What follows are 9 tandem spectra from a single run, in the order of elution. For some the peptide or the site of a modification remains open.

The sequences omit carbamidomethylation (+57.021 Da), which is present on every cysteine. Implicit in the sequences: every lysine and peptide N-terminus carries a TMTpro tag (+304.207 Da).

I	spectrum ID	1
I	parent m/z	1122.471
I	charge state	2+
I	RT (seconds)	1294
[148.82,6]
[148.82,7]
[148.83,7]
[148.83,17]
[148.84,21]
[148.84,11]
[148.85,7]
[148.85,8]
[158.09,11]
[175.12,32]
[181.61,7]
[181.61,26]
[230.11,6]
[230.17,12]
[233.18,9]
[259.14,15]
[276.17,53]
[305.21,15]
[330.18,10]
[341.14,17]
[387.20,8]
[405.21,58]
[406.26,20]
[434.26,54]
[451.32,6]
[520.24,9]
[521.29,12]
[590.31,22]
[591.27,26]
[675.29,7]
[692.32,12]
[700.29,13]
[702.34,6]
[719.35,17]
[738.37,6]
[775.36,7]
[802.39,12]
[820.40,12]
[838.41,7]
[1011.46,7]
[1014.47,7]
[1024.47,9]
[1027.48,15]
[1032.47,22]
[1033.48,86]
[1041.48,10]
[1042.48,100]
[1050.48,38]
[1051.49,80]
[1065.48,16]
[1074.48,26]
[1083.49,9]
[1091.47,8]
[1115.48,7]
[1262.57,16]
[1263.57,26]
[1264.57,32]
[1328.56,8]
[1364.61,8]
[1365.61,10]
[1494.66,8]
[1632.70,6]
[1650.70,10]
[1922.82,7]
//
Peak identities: y1 at 175.12, y2 at 276.17, y3 at 405.21, y4 at 520.24, y5 at 591.27, y6 at 692.32, b1 at 434.26, b2 at 521.29, y1-NH3 at 158.09, y2-NH3 at 259.14, y3-H2O at 387.20, y6-NH3 at 675.29, y7-CH4SO at 775.36, y9-CH4SO at 1050.48, y11-CH4SO at 1262.57, b3-H2O at 590.31, b4-H2O at 719.35, b5-H3PO4 at 820.40, b7-H3PO4 at 1032.47, a1 at 406.26, internal PDQ at 341.14, tag ion at 305.21
Match: ESSET[Phospho]PDQFM[Oxidation]TADETR
Est. probability: 35%
Alternatives: ESS[Phospho]ETPDQFM[Oxidation]TADETR (prob. 35%); ESSETPDQFM[Oxidation]T[Phospho]ADETR (prob. 25%)

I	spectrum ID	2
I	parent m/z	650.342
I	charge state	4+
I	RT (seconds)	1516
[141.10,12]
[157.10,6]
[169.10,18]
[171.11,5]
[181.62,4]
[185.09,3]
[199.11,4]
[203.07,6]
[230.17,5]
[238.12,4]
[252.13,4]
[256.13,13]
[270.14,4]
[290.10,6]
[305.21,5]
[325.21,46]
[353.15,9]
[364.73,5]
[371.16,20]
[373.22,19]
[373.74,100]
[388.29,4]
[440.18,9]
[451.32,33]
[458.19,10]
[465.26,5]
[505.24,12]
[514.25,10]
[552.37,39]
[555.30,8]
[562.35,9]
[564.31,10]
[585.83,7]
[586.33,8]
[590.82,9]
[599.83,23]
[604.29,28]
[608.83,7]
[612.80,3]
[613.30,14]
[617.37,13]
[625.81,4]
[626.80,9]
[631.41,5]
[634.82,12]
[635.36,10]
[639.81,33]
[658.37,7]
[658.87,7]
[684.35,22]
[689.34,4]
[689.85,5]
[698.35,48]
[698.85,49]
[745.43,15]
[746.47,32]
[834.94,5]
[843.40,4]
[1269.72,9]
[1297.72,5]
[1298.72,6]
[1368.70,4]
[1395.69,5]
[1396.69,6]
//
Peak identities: y1 at 451.32, y2 at 552.37, y3++ at 325.21, y4 at 746.47, y4++ at 373.74, b4 at 843.40, b6++ at 514.25, b8++ at 613.30, b10 at 1395.69, b10++ at 698.35, y3-H2O at 631.41, y4-H2O++ at 364.73, b3-H3PO4 at 617.37, b4-H3PO4 at 745.43, b4-H3PO4++ at 373.22, b6-H3PO4++ at 465.26, b6-H2O++ at 505.24, b8-H3PO4++ at 564.31, b8-H2O++ at 604.29, b9-H3PO4++ at 599.83, b9-H2O++ at 639.81, b10-H3PO4 at 1297.72, b10-H2O++ at 689.34, internal PA-CO at 141.10, internal PS-CO at 157.10, internal PA at 169.10, internal AV at 171.11, internal PS at 185.09, internal PT at 199.11, internal SD at 203.07, internal PAS-H2O at 238.12, internal PTA-H2O at 252.13, internal PAS at 256.13, internal PTA at 270.14, internal SDS at 290.10, internal PASD at 371.16, internal PASDS at 458.19, tag ion at 305.21, b10-H2O++ iso1 at 689.85, b10++ iso1 at 698.85, b10-H3PO4 iso1 at 1298.72, b10 iso1 at 1396.69
Match: RSS[Phospho]QPSPTAVPASDSPPTK
Est. probability: 50%
Alternatives: RS[Phospho]SQPSPTAVPASDSPPTK (prob. 45%)

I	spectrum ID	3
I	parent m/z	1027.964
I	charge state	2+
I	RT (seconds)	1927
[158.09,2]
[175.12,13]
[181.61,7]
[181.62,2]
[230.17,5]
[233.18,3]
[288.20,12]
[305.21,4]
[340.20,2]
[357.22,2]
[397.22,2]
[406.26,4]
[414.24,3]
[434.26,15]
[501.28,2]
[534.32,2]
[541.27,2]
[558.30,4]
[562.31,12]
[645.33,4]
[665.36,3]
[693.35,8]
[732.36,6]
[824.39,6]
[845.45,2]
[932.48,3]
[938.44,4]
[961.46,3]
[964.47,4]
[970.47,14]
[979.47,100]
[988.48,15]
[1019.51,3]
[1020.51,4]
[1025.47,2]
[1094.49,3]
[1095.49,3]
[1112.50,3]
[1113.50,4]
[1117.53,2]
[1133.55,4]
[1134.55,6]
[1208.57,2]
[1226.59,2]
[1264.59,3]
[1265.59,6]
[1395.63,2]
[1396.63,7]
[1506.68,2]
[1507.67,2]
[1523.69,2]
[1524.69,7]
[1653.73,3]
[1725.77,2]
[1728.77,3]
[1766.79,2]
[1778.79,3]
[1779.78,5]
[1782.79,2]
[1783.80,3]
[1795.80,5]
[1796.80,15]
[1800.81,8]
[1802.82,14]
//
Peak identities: y1 at 175.12, y2 at 288.20, b1 at 434.26, b2 at 562.31, b3 at 693.35, b4 at 824.39, b5 at 938.44, b6 at 1025.47, b7 at 1112.50, y1-NH3 at 158.09, y3-H3PO4 at 357.22, y4-H3PO4 at 414.24, y5-H3PO4 at 501.28, y6-H3PO4 at 558.30, y7-H3PO4 at 645.33, y8-H3PO4 at 732.36, y9-H3PO4 at 845.45, y10-H3PO4 at 932.48, y11-H3PO4 at 1019.51, y12-H3PO4 at 1133.55, y13-H3PO4 at 1264.59, y14-H3PO4 at 1395.63, y15-H3PO4 at 1523.69, b7-H2O at 1094.49, a1 at 406.26, a2 at 534.32, a3 at 665.36, tag ion at 305.21, y11-H3PO4 iso1 at 1020.51, b7 iso1 at 1113.50, y12-H3PO4 iso1 at 1134.55
Match: EQMMNSSISSGSGS[Phospho]LR
Est. probability: 95%

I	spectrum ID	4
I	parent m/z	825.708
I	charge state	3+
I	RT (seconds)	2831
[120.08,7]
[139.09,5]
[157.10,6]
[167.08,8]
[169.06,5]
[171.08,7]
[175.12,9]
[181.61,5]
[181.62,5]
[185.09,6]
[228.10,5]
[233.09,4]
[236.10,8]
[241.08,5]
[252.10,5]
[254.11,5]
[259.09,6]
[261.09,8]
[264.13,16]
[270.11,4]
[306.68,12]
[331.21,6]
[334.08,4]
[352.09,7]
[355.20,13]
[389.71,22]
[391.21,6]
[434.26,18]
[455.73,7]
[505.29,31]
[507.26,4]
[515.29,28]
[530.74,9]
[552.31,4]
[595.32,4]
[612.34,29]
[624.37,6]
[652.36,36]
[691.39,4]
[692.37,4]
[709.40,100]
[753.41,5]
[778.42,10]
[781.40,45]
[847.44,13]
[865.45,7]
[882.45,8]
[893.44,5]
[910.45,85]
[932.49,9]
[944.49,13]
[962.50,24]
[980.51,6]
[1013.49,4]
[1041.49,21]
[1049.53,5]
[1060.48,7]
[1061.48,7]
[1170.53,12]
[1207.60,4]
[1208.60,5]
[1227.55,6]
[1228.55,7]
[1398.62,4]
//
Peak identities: y1 at 175.12, y3 at 331.21, y5 at 515.29, y6 at 612.34, y6++ at 306.68, y7 at 709.40, y7++ at 355.20, y10 at 1060.48, y10++ at 530.74, b1 at 434.26, b2 at 505.29, b3 at 652.36, b4 at 781.40, b5 at 910.45, b6 at 1041.49, b7 at 1170.53, b8 at 1227.55, y6-NH3 at 595.32, y7-H2O at 691.39, y7-NH3 at 692.37, y8-H3PO4 at 778.42, y8-H3PO4++ at 389.71, y9-H3PO4 at 865.45, y10-H3PO4 at 962.50, y11-H3PO4 at 1049.53, y13-H3PO4 at 1207.60, a3 at 624.37, a4 at 753.41, a5 at 882.45, a6 at 1013.49, internal GV at 157.10, internal SP-H2O at 167.08, internal SP at 185.09, internal EM-CO at 233.09, internal EE-H2O at 241.08, internal EE at 259.09, internal EM at 261.09, internal PSS[Phospho]-H2O at 334.08, internal PSS[Phospho] at 352.09, F immonium at 120.08, y10 iso1 at 1061.48, y13-H3PO4 iso1 at 1208.60, b8 iso1 at 1228.55
Match: EAFEEMEGTSPSS[Phospho]PPPSGVR
Est. probability: 98%

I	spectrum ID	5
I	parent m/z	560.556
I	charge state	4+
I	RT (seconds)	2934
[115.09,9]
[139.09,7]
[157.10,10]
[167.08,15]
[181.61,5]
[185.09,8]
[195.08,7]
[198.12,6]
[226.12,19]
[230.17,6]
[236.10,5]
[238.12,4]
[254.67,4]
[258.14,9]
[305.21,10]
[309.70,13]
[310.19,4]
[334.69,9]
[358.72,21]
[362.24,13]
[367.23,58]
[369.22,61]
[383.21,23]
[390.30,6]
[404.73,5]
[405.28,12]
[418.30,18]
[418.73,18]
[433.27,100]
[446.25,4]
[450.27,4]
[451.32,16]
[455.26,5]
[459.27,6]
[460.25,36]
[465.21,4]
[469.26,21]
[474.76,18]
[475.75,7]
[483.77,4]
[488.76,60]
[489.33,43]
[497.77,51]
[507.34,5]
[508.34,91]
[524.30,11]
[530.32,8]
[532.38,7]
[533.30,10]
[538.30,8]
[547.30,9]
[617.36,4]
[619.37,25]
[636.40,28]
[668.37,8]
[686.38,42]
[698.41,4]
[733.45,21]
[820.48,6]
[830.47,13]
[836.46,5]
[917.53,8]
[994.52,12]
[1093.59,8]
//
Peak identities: y1 at 451.32, y2 at 508.34, y2++ at 254.67, y3 at 636.40, y4 at 733.45, y4++ at 367.23, y5 at 820.48, y6 at 917.53, y6++ at 459.27, b1 at 362.24, b2 at 433.27, b3 at 530.32, b4 at 617.36, y3-NH3 at 619.37, y3-NH3++ at 310.19, y4-NH3++ at 358.72, y6-H2O++ at 450.27, b5-H3PO4 at 686.38, a2 at 405.28, internal GV at 157.10, internal PS-H2O at 167.08, internal PS at 185.09, internal PQ-CO at 198.12, internal PQ at 226.12, internal TGV at 258.14, tag ion at 305.21
Match: GAPSS[Phospho]PATGVLPSPQGK
Est. probability: 95%

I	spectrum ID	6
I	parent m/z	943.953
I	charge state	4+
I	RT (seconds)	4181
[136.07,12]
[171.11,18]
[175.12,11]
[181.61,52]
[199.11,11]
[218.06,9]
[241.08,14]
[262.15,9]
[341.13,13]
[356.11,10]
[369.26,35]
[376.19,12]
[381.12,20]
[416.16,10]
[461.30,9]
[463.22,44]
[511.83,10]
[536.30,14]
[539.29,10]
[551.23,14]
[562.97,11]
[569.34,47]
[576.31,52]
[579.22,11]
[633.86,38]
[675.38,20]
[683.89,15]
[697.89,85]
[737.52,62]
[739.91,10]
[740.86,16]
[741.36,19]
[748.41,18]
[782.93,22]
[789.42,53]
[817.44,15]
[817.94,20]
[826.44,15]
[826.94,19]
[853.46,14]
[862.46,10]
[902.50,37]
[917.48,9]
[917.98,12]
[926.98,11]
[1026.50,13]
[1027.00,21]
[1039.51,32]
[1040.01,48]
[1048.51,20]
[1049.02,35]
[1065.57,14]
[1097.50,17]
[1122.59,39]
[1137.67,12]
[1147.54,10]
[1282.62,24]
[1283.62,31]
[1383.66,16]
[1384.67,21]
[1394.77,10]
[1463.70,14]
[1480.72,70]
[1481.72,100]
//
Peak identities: y1 at 175.12, y2 at 262.15, y3 at 376.19, y4 at 463.22, y5 at 576.31, y6 at 675.38, y7 at 789.42, y8 at 902.50, y9 at 1065.57, y10 at 1122.59, y11 at 1282.62, y12 at 1383.66, y13 at 1480.72, y13++ at 740.86, b1 at 737.52, b1++ at 369.26, b3++ at 461.30, b4++ at 511.83, b5 at 1137.67, b5++ at 569.34, b6++ at 633.86, b7 at 1394.77, b7++ at 697.89, b8++ at 748.41, b14++ at 1097.50, b9-H3PO4++ at 782.93, b10-H3PO4++ at 826.44, b14-H3PO4++ at 1048.51, internal PT-CO at 171.11, internal PT at 199.11, internal CG at 218.06, internal CGY at 381.12, internal PTCG at 416.16, internal PTCGY at 579.22, Y immonium at 136.07, y13++ iso1 at 741.36, b10-H3PO4++ iso1 at 826.94, b14-H3PO4++ iso1 at 1049.02, y11 iso1 at 1283.62, y12 iso1 at 1384.67, y13 iso1 at 1481.72
Match: KPSTDEQTS[Phospho]SAEEDVPTCGYLNVLSNSR
Est. probability: 70%
Alternatives: KPSTDEQTSS[Phospho]AEEDVPTCGYLNVLSNSR (prob. 25%); KPSTDEQT[Phospho]SSAEEDVPTCGYLNVLSNSR (prob. 5%)

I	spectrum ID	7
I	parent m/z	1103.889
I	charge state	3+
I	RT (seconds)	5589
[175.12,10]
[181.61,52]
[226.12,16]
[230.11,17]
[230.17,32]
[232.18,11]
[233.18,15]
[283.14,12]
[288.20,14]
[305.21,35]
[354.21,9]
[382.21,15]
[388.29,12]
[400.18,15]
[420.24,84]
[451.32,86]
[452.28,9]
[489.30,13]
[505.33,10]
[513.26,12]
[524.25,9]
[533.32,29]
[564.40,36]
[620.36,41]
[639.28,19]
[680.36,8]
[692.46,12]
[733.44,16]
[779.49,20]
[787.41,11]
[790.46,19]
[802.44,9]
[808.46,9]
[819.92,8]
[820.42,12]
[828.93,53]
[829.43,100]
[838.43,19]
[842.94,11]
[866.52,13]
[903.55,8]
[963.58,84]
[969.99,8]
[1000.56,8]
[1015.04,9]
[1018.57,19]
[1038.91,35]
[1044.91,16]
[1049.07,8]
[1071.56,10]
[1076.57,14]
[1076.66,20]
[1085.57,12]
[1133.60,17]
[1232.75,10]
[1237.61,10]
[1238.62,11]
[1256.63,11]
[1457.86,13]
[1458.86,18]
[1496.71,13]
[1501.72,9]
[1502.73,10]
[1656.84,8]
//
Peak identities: y1 at 451.32, y2 at 564.40, y3 at 692.46, y4 at 779.49, y5 at 866.52, y6 at 963.58, y7 at 1076.66, y9 at 1232.75, y11 at 1457.86, b1 at 420.24, b2 at 533.32, b3 at 620.36, b4 at 733.44, b5 at 790.46, b6 at 903.55, b7 at 1018.57, b8 at 1133.60, b7-H2O at 1000.56, b12-H3PO4++ at 787.41, a2 at 505.33, internal PQ at 226.12, internal PQG at 283.14, internal PQGV at 382.21, internal PSSQ at 400.18, internal PSSQL at 513.26, tag ion at 305.21, y11 iso1 at 1458.86
Match: DLSLGLDDS[Phospho]RTNT[Phospho]PQGVLPSSQLK
Est. probability: 65%
Alternatives: DLSLGLDDSRT[Phospho]NT[Phospho]PQGVLPSSQLK (prob. 30%)

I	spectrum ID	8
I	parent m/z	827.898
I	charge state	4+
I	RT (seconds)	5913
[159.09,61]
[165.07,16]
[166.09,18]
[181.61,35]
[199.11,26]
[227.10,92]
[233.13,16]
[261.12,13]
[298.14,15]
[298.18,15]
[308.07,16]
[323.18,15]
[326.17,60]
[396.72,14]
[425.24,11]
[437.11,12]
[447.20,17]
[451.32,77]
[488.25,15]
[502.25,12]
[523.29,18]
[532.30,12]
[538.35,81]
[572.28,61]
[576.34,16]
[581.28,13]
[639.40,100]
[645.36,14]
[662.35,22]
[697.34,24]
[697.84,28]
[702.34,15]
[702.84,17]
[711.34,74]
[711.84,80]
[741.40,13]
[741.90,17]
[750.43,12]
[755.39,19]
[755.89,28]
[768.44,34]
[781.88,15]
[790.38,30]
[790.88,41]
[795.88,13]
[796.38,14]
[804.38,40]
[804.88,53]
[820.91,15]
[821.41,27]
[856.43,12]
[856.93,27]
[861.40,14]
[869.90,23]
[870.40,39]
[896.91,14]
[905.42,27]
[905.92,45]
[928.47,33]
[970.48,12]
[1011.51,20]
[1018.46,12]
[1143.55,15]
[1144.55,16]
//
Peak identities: y1 at 451.32, y2 at 538.35, y3 at 639.40, y4 at 768.44, y5 at 928.47, b2 at 576.34, b5++ at 502.25, b7++ at 581.28, b9++ at 711.34, b10++ at 804.38, b11++ at 869.90, b12++ at 905.42, b14++ at 1018.46, y4-H2O at 750.43, y6-CH4SO at 1011.51, b3-H3PO4 at 645.36, b3-H3PO4++ at 323.18, b4-H3PO4++ at 396.72, b7-H2O at 1143.55, b7-H3PO4++ at 532.30, b7-H2O++ at 572.28, b9-H3PO4++ at 662.35, b9-H2O++ at 702.34, b10-H3PO4++ at 755.39, b11-H3PO4++ at 820.91, b12-H3PO4++ at 856.43, b12-NH3++ at 896.91, internal TP at 199.11, internal PE at 227.10, internal PY-CO at 233.13, internal PY at 261.12, internal APE at 298.14, internal M[Oxidation]C at 308.07, internal PEV at 326.17, internal PEVV at 425.24, internal M[Oxidation]CE at 437.11, internal PYW at 447.20, W immonium at 159.09, b9-H2O++ iso1 at 702.84, b9++ iso1 at 711.84, b10-H3PO4++ iso1 at 755.89, b10++ iso1 at 804.88, b11-H3PO4++ iso1 at 821.41, b11++ iso1 at 870.40, b12++ iso1 at 905.92, b7-H2O iso1 at 1144.55
Match: RDS[Phospho]FIGTPYWMAPEVVM[Oxidation]CETSK
Est. probability: 99%

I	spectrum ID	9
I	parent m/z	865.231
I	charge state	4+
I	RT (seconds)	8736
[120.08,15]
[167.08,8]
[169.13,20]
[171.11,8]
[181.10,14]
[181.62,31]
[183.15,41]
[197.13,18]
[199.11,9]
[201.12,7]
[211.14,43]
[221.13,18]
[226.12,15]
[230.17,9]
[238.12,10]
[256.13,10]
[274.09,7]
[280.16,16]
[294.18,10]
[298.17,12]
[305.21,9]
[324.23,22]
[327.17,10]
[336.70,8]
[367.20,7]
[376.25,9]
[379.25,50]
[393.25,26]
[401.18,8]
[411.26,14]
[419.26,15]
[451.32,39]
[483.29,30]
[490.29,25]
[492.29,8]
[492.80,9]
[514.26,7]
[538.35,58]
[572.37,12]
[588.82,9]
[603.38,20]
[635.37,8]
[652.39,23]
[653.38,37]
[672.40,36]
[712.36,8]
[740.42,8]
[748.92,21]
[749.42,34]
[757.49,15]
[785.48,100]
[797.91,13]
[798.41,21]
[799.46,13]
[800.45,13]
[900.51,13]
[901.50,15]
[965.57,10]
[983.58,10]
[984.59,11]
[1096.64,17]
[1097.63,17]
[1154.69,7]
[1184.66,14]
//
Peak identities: y1 at 451.32, y2 at 538.35, y3 at 652.39, y4 at 799.46, y5 at 900.51, y7 at 1096.64, b1 at 419.26, b2 at 490.29, b3 at 603.38, y3-NH3 at 635.37, b4-H3PO4 at 672.40, b5-H3PO4 at 785.48, b7-H3PO4 at 983.58, internal LSP-H2O at 280.16, internal LSP at 298.17, internal LPL at 324.23, internal PLLS at 411.26, F immonium at 120.08, tag ion at 305.21, b7-H3PO4 iso1 at 984.59
Match: NAIS[Phospho]LPTIGGSQALMLPLLSPVTFNSK
Est. probability: 90%

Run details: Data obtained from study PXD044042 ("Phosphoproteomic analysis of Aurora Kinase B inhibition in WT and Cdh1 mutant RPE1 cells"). The sample was taken from Homo sapiens. Conditions of this sample: strain: RPE1; material: cells; tmt mix: wild type and Cdh1 mutant, barasertib and untreated. Digest: trypsin. The peptide ions were fragmented by HCD; the mass spectrometer was Orbitrap Eclipse.